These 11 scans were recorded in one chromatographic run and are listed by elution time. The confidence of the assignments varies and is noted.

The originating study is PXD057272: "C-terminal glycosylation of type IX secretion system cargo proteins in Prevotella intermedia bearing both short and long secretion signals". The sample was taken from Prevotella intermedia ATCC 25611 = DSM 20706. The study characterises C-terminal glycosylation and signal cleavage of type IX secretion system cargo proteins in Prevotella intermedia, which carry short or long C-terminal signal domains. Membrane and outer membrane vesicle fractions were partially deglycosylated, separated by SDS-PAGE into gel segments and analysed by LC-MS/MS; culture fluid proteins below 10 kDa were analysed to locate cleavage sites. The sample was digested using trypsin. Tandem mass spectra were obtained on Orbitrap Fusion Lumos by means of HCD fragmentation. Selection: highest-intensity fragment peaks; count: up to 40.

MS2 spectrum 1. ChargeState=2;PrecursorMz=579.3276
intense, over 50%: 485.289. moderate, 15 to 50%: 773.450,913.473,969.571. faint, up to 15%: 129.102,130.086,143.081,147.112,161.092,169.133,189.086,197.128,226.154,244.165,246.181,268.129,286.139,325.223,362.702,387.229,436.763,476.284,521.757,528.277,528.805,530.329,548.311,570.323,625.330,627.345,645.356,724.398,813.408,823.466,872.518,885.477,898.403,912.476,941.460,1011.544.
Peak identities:
y1 +K: 147.112
y2 +V: 246.181
y5 +GQV: 530.329
y6 +D: 645.356
y7 +K: 773.450
y7^2+: 387.229
y8 +V: 872.518
y8^2+: 436.763
y9 +P: 969.571
y9^2+: 485.289
y10^2+ +S: 528.805
b2 +TS: 189.086
b3 +P: 286.139
b8: 813.408
b9 +V: 912.476
b10 +V: 1011.544
y1-H2O: 129.102
y1-NH3: 130.086
y6-H2O: 627.345
y9-H2O^2+: 476.284
b3-H2O: 268.129
a2: 161.092
precursor-H2O^2+: 570.323
int(PV-CO): 169.133
int(PV): 197.128
int(PVK): 325.223
int(PVKDGQ): 625.330
Proposed peptide: TSPVKDGQVVK
Posterior probability: 0.99

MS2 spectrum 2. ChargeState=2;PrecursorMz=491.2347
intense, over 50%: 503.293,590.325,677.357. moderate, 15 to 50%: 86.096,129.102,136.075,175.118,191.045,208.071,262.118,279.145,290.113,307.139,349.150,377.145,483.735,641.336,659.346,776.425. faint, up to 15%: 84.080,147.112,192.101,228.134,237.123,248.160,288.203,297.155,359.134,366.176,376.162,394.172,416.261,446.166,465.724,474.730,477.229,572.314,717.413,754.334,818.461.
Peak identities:
y1 +K: 147.112
y2 +T: 248.160
y5 +GGD: 477.229
y7 +YN: 754.334
b2 +LN: 228.134
y1-H2O: 129.102
immonium K-NH3: 84.080
immonium L/I: 86.096
immonium Y: 136.075
Proposed peptide: LNYNGGDTK
Posterior probability: 0.90

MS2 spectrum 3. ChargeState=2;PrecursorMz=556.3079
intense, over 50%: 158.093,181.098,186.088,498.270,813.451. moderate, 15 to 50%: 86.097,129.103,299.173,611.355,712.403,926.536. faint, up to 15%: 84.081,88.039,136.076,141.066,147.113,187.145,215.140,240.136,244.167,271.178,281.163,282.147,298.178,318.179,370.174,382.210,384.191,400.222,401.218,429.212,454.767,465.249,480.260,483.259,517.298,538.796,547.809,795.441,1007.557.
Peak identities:
y7: 813.451
y8 +I: 926.536
b3 +GGA: 186.088
b4 +I: 299.173
y2-NH3: 271.178
y3-NH3: 400.222
y7-H2O: 795.441
y8-H2O^2+: 454.767
b4-H2O: 281.163
a3: 158.093
immonium L/I: 86.097
Proposed peptide: GGAIPELGEIR
Posterior probability: 0.60
Also possible: something else (0.40)

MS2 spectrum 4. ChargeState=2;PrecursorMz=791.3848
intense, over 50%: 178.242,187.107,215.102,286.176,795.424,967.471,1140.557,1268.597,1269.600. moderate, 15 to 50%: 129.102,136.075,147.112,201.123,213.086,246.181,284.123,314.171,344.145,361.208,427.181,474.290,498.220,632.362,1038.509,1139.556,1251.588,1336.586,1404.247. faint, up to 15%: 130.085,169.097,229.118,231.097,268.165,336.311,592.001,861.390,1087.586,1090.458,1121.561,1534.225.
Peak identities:
y1 +K: 147.112
y2 +V: 246.181
y3 +D: 361.208
y4 +I: 474.290
y6 +GT: 632.362
y7 +Y: 795.424
y9 +GD: 967.471
y10 +A: 1038.509
y11 +T: 1139.556
y12 +E: 1268.597
b2 +VD: 215.102
b3 +V: 314.171
b13: 1336.586
y1-H2O: 129.102
y1-NH3: 130.085
b11-H2O: 1090.458
a2: 187.107
a3: 286.176
int(VE-CO): 201.123
int(ET-H2O): 213.086
int(VE): 229.118
int(ET): 231.097
int(DVE): 344.145
immonium Y: 136.075
y11 isotope: 1140.557
y12 isotope: 1269.600
Proposed peptide: VDVETAGDYGTIDVK
Posterior probability: 0.99

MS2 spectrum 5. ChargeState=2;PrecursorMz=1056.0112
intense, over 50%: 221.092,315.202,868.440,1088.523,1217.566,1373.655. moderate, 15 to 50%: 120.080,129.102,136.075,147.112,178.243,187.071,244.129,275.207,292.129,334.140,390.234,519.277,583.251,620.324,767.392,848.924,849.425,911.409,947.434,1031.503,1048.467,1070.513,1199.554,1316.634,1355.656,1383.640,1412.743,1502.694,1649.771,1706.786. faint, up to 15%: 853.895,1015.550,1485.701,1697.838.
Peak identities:
y1 +K: 147.112
y2 +K: 275.207
y3 +D: 390.234
y4 +E: 519.277
y5 +T: 620.324
y6 +F: 767.392
y7 +T: 868.440
y8 +Y: 1031.503
y9 +G: 1088.523
y10 +E: 1217.566
y11 +V: 1316.634
y12 +G: 1373.655
b2 +YG: 221.092
b3 +A: 292.129
y1-H2O: 129.102
y9-H2O: 1070.513
y10-H2O: 1199.554
y12-H2O: 1355.656
int(EG): 187.071
int(DK): 244.129
immonium F: 120.080
immonium Y: 136.075
Proposed peptide: YGANGFKGVEGYTFTEDKK
Posterior probability: 0.90

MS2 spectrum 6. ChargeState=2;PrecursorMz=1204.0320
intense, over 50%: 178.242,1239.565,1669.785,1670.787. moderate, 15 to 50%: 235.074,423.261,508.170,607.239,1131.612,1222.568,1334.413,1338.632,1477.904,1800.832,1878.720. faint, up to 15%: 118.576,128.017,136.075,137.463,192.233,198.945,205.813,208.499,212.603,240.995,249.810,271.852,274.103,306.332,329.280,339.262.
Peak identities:
y3 +YLK: 423.261
y11: 1239.565
y12 +V: 1338.632
y15 +PAY: 1669.785
y16 +M: 1800.832
b2 +M[+15.9949]S: 235.074
b5 +SAD: 508.170
b6 +V: 607.239
int(SAD): 274.103
immonium Y: 136.075
y15 isotope: 1670.787
Proposed peptide: M[+15.9949]SSADVMPAYVGGNEAMEQYLK
Posterior probability: 0.90

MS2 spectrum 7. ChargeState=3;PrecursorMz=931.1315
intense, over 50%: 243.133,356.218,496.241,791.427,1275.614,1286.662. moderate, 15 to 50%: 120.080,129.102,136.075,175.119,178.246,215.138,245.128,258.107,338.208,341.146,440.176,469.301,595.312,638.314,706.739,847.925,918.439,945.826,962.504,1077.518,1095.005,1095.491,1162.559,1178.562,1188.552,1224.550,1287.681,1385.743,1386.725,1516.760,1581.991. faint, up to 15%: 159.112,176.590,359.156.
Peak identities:
y4: 496.241
y5 +V: 595.312
y7 +PV: 791.427
y9 +GN: 962.504
y10 +D: 1077.518
y11 +T: 1178.562
y12 +P: 1275.614
y12^2+: 638.314
b2 +EL: 243.133
b3 +L: 356.218
b4 +L: 469.301
b12: 1286.662
b13 +V: 1385.743
b14 +M: 1516.760
y1-H2O: 129.102
b3-H2O: 338.208
a2: 215.138
int(SGVD): 359.156
immonium Y: 136.075
Proposed peptide: ELLLMSGVDKAEVMPTDGNPVVYGEK
Posterior probability: 0.90

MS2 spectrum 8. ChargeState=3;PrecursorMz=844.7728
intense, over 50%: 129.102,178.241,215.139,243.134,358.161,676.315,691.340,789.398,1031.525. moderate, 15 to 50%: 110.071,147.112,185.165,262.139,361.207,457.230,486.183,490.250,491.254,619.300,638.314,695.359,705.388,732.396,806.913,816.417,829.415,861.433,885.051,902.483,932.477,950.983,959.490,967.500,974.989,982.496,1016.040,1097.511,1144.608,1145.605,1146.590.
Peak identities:
y1 +K: 147.112
y2 +D: 262.139
y3 +V: 361.207
y4 +E: 490.250
y6 +GE: 676.315
y7 +I: 789.398
y8 +I: 902.483
y9 +E: 1031.525
y10 +I: 1144.608
b2 +IE: 243.134
b3 +D: 358.161
b4 +V: 457.230
b6 +KF: 732.396
b7 +E: 861.433
b11^2+: 638.314
y1-H2O: 129.102
b14-H2O^2+: 806.913
a2: 215.139
y10 isotope: 1145.605
Proposed peptide: IEDVKFEGNKDLIEIIGEEVDK
Posterior probability: 0.99

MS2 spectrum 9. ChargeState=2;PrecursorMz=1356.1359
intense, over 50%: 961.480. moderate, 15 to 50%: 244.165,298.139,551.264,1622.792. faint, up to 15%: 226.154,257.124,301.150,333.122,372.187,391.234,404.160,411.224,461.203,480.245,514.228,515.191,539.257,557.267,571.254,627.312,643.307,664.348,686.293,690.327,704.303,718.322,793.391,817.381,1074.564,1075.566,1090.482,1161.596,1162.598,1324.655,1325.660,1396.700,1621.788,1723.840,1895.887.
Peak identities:
y2 +PK: 244.165
y3 +F: 391.234
y4 +C[+57.0215]: 551.264
y5 +I: 664.348
y6 +E: 793.391
y8 +PA: 961.480
y9 +I: 1074.564
y10 +S: 1161.596
y11 +Y: 1324.655
y14 +PEA: 1621.788
b3 +TAQ: 301.150
b4 +A: 372.187
b6 +GQ: 557.267
b7 +M[+15.9949]: 704.303
b8 +L: 817.381
b11 +GDT: 1090.482
y2-H2O: 226.154
b6-H2O: 539.257
b7-H2O: 686.293
int(QAG): 257.124
int(PEA): 298.139
int(GQM[+15.9949]): 333.122
int(AGQM[+15.9949]): 404.160
int(IPAE): 411.224
int(PEAY): 461.203
int(PAEIC[+57.0215]): 571.254
int(PAEIC[+57.0215]F): 718.322
y9 isotope: 1075.566
y10 isotope: 1162.598
y11 isotope: 1325.660
Proposed peptide: TAQAGQM[+15.9949]LGDTPEAYSIPAEIC[+57.0215]FPK
Posterior probability: 0.99

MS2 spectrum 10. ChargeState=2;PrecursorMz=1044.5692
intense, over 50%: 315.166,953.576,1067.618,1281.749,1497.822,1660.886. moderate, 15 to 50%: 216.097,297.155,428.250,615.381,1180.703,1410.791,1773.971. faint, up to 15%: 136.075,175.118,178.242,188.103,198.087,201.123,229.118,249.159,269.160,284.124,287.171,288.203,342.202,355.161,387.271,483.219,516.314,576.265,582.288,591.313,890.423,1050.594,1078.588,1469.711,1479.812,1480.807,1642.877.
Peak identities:
y1 +R: 175.118
y2 +L: 288.203
y3 +V: 387.271
y4 +E: 516.314
y5 +V: 615.381
y8 +PQI: 953.576
y9 +N: 1067.618
y10 +I: 1180.703
y11 +T: 1281.749
y12 +E: 1410.791
y13 +S: 1497.822
y14 +Y: 1660.886
y15 +L: 1773.971
b2 +NT: 216.097
b3 +V: 315.166
b4 +L: 428.250
b5 +Y: 591.313
y9-NH3: 1050.594
y13-H2O: 1479.812
y13-NH3: 1480.807
y14-H2O: 1642.877
b2-H2O: 198.087
b3-H2O: 297.155
b8-H2O: 890.423
a2: 188.103
a3: 287.171
int(TV): 201.123
int(VE): 229.118
int(IVE): 342.202
immonium Y: 136.075
Proposed peptide: NTVLYSETINPQIVEVLR
Posterior probability: 0.99

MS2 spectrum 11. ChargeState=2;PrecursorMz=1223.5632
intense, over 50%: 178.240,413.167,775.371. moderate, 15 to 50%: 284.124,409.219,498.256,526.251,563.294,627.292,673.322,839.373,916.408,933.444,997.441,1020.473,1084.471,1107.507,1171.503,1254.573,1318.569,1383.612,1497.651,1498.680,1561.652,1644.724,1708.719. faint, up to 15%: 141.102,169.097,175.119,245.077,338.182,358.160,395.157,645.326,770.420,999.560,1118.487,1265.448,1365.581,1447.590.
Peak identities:
y1 +R: 175.119
y2 +Y: 338.182
y3 +A: 409.219
y5 +AM[+15.9949]: 627.292
y7 +PD: 839.373
y9 +GT: 997.441
y10 +S: 1084.471
y11 +S: 1171.503
y12 +F: 1318.569
y14 +NE: 1561.652
y15 +F: 1708.719
y5-CH4SO: 563.294
y7-CH4SO: 775.371
y9-CH4SO: 933.444
y10-CH4SO: 1020.473
y11-CH4SO: 1107.507
y12-CH4SO: 1254.573
y13-CH4SO: 1383.612
y14-CH4SO: 1497.651
y15-CH4SO: 1644.724
int(PAD): 284.124
int(DEI): 358.160
int(PADE): 413.167
int(PADEI): 526.251
int(PADEIF): 673.322
Proposed peptide: IVPADEIFNEFSSGTPDAM[+15.9949]AYR
Posterior probability: 0.99